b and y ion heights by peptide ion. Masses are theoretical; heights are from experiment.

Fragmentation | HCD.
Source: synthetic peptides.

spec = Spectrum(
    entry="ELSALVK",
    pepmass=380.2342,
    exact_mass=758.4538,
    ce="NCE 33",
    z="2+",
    data={147.11: (91, "y1"), 215.65: (1, "y4^2"), 243.13: (5, "b2"), 246.18: (85, "y2"), 259.17: (2, "y5^2"), 315.71: (1, "y6^2"), 330.17: (1, "b3"), 359.27: (46, "y3"), 430.30: (36, "y4"), 517.33: (100, "y5"), 630.42: (4, "y6")}
)

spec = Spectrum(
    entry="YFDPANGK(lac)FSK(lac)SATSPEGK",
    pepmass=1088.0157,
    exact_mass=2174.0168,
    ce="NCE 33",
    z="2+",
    data={147.11: (16, "y1"), 204.13: (36, "y2"), 311.14: (17, "b2"), 333.18: (9, "y3"), 426.17: (26, "b3"), 430.23: (100, "y4"), 517.26: (55, "y5"), 594.26: (10, "b5"), 618.31: (29, "y6"), 689.35: (27, "y7"), 776.38: (41, "y8"), 976.49: (23, "y9"), 1063.53: (49, "y10"), 1210.59: (47, "y11"), 1410.71: (8, "y12"), 1467.73: (20, "y13")}
)

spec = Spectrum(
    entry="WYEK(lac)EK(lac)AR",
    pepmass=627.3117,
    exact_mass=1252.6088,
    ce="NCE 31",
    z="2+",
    data={175.12: (25, "y1"), 246.16: (16, "y2"), 340.16: (1, "b4^2"), 350.15: (23, "b2"), 388.22: (5, "y5^2"), 404.68: (3, "b5^2"), 446.27: (23, "y3"), 452.74: (3, "y6^2"), 479.19: (9, "b3"), 534.27: (3, "y7^2"), 540.26: (2, "b7^2"), 575.31: (38, "y4"), 679.31: (1, "b4"), 775.43: (51, "y5"), 904.47: (100, "y6"), 1008.47: (2, "b6"), 1067.54: (59, "y7")}
)

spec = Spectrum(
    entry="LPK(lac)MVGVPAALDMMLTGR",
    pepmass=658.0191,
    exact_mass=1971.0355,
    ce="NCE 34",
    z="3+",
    data={175.12: (15, "y1"), 211.14: (7, "b2"), 232.14: (13, "y2"), 333.19: (25, "y3"), 399.23: (4, "b7^2"), 411.26: (12, "b3"), 446.27: (36, "y4"), 447.76: (15, "b8^2"), 542.30: (14, "b4"), 577.31: (50, "y5"), 588.30: (9, "y11^2"), 641.37: (10, "b5"), 698.39: (33, "b6"), 708.35: (49, "y6"), 797.46: (96, "b7"), 823.38: (100, "y7"), 936.46: (36, "y8"), 965.55: (17, "b9"), 1007.50: (36, "y9"), 1036.59: (12, "b10"), 1078.54: (19, "y10"), 1175.59: (14, "y11"), 1264.70: (6, "b12")}
)

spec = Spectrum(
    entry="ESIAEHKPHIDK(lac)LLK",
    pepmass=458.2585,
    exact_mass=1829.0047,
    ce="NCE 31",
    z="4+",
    data={147.11: (37, "y1"), 187.14: (5, "y3^2"), 217.08: (20, "b2"), 260.20: (11, "y2"), 330.17: (8, "b3"), 373.28: (3, "y3"), 434.26: (30, "y10^3"), 469.79: (4, "y7^2"), 477.28: (5, "y11^3"), 500.96: (100, "y12^3"), 518.31: (6, "y8^2"), 530.25: (2, "b5"), 538.65: (20, "y13^3"), 567.66: (5, "y14^3"), 582.36: (13, "y9^2"), 629.31: (8, "b11^2"), 650.89: (12, "y10^2"), 667.30: (1, "b6"), 715.41: (13, "y11^2"), 750.93: (12, "y12^2"), 785.91: (1, "b13^2"), 795.40: (1, "b7"), 938.57: (1, "y7"), 1035.62: (8, "y8"), 1163.71: (1, "y9")}
)

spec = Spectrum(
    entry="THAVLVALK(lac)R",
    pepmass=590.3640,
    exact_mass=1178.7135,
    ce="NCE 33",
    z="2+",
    data={175.12: (15, "y1"), 239.11: (67, "b2"), 310.15: (44, "b3"), 375.24: (3, "y2"), 409.22: (14, "b4"), 488.32: (4, "y3"), 522.30: (5, "b5"), 539.84: (13, "y9^2"), 559.36: (15, "y4"), 621.37: (3, "b6"), 658.42: (23, "y5"), 692.41: (2, "b7"), 771.51: (43, "y6"), 805.49: (1, "b8"), 870.58: (49, "y7"), 941.61: (100, "y8"), 1078.67: (1, "y9")}
)

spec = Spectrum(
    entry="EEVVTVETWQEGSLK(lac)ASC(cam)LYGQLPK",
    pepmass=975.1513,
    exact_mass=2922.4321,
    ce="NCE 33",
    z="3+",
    data={147.11: (35, "y1"), 244.17: (100, "y2"), 259.09: (54, "b2"), 357.25: (34, "y3"), 358.16: (52, "b3"), 457.23: (21, "b4"), 542.33: (38, "y5"), 705.39: (35, "y6"), 1234.11: (14, "y21^2")}
)

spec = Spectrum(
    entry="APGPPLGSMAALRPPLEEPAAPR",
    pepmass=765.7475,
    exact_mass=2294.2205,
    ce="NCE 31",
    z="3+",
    data={169.10: (18, "b2"), 175.12: (89, "y1"), 226.12: (47, "b3"), 272.17: (37, "y2"), 323.17: (3, "b4"), 420.22: (12, "b5"), 511.30: (42, "y5"), 533.31: (5, "b6"), 538.79: (2, "y10^2"), 640.34: (1, "y6"), 658.86: (10, "b14^2"), 673.38: (11, "y12^2"), 677.36: (15, "b8"), 708.90: (6, "y13^2"), 744.42: (8, "y14^2"), 808.40: (1, "b9"), 809.94: (13, "y15^2"), 853.46: (4, "y16^2"), 881.97: (47, "y17^2"), 882.47: (73, "y8"), 938.51: (28, "y18^2"), 950.48: (12, "b11"), 979.52: (6, "y9"), 987.04: (100, "y19^2"), 1035.56: (98, "y20^2"), 1061.06: (13, "b22^2"), 1063.56: (2, "b12"), 1064.07: (89, "y21^2"), 1076.57: (6, "y10"), 1219.66: (1, "b13")}
)

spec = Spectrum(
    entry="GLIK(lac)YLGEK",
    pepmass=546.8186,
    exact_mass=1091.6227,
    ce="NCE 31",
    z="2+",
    data={147.11: (81, "y1"), 171.11: (65, "b2"), 276.16: (13, "y2"), 284.20: (9, "b3"), 305.17: (1, "y5^2"), 333.18: (63, "y3"), 405.22: (34, "y6^2"), 409.24: (2, "b7^2"), 446.26: (48, "y4"), 461.77: (35, "y7^2"), 484.31: (9, "b4"), 518.31: (7, "y8^2"), 609.32: (90, "y5"), 647.38: (7, "b5"), 760.46: (3, "b6"), 809.44: (100, "y6"), 922.52: (61, "y7")}
)

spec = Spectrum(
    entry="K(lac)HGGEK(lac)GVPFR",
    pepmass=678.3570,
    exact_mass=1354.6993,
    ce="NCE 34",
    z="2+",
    data={175.12: (10, "y1"), 338.18: (65, "b2"), 395.20: (6, "b3"), 419.24: (21, "y3"), 452.23: (2, "b4"), 518.31: (2, "y4"), 575.33: (7, "y5"), 578.30: (45, "y10^2"), 581.27: (3, "b5"), 775.45: (8, "y6"), 781.38: (3, "b6"), 838.41: (3, "b7"), 904.49: (3, "y7"), 937.47: (11, "b8"), 961.51: (15, "y8"), 1018.53: (100, "y9"), 1155.59: (7, "y10"), 1181.59: (2, "b10")}
)